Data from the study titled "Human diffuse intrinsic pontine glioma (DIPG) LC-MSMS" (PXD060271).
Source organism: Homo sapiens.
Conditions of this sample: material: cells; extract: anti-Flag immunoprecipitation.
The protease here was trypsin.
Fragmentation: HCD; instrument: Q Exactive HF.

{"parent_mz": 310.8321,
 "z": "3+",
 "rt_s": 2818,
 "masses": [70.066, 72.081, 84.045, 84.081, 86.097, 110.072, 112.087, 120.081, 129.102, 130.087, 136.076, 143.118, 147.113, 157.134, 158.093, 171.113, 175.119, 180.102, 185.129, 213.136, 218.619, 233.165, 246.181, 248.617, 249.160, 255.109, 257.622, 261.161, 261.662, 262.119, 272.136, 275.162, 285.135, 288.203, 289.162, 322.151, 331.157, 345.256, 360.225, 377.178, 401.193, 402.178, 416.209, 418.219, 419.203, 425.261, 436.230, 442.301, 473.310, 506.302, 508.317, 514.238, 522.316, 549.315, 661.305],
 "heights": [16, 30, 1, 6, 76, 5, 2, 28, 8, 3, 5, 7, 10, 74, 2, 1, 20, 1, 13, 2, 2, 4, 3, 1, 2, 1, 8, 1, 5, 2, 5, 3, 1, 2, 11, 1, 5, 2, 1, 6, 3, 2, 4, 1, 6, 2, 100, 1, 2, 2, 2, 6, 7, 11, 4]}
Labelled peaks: y1 +R 175.12; y3 +SD 377.18; y4 +H 514.24; y4++ 257.62; y5 +F 661.31; y5++ 331.16; y7++ +GL 416.21; y1-NH3 158.09; y2-H2O 272.14; y4-H2O++ 248.62; y5-H2O++ 322.15; a2 129.10; immonium V 72.08; immonium L/I 86.10; immonium H 110.07; immonium R-NH3 112.09; immonium F 120.08
Possible identities:
* VGLFHSDR, very strong
Mods: none
Chemical formula: C41H63N13O12
Monoisotopic mass: 929.4719 Da
Bonds covered: 5 of 7
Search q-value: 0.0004
Protein's organism: Homo sapiens